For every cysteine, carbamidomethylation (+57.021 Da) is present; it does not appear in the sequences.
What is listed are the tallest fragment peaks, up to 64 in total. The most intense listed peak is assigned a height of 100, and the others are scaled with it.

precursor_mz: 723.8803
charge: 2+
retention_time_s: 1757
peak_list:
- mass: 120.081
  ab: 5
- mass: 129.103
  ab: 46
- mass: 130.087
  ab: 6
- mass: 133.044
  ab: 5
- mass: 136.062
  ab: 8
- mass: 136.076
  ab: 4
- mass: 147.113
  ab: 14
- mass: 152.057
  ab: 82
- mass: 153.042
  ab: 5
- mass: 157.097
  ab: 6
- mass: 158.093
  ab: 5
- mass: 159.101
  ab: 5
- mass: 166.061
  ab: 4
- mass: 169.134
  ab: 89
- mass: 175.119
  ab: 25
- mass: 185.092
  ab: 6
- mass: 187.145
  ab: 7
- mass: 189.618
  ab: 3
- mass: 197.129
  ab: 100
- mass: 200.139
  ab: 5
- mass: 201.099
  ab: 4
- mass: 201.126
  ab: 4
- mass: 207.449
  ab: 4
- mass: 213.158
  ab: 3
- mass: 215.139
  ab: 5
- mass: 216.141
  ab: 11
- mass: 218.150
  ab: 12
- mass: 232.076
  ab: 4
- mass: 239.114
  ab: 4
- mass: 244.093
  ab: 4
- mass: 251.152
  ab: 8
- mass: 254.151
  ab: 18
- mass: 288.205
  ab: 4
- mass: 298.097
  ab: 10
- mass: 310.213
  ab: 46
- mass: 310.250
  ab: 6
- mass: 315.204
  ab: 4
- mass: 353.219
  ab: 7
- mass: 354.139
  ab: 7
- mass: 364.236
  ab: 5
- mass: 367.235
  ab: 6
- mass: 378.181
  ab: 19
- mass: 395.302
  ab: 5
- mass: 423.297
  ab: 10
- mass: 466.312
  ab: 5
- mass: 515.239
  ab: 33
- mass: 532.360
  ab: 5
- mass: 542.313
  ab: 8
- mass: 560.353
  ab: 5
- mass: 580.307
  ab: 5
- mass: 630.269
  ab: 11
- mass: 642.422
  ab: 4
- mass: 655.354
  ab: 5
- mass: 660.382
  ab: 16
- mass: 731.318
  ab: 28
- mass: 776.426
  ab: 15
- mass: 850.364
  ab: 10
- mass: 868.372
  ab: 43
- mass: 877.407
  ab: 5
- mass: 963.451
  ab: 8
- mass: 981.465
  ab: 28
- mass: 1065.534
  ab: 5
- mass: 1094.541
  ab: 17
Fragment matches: 147.113 is y1 +K, 218.150 is y2 +A, 378.181 is y3 +C, 515.239 is y4 +H, 630.269 is y5 +D, 731.318 is y6 +T, 868.372 is y7 +H, 981.465 is y8 +L, 1094.541 is y9 +I, 157.097 is b2 +GV, 254.151 is b3 +P, 353.219 is b4 +V, 130.087 is y1-NH3, 200.139 is y2-H2O, 201.126 is y2-NH3, 850.364 is y7-H2O, 963.451 is y8-H2O, 129.103 is a2, 310.213 is internal-PVI, 354.139 is internal-HTD, 364.236 is internal-ILH, 423.297 is internal-PVIL, 560.353 is internal-PVILH, 133.044 is imm(C(cam))
Shortlist: {"GVPVILHTDHCAK": "99%"}
Elemental formula: C63H103N19O18S
Precursor error: +0.8 ppm
Share of listed intensity explained: 44%
From protein: Fructose-bisphosphate aldolase (fbaA, B4EUH9)
Measured neutral mass: 1445.746 Da
Residues the ladder does not order: G1-V2

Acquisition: Species in the dataset: Candida albicans and Proteus mirabilis HI4320. Conditions of this sample: strain: HI4320; medium: KBM cell culture medium; treatment: none (unconditioned medium); time: 5 h. The digest was prepared with trypsin. Instrument = Q Exactive HF.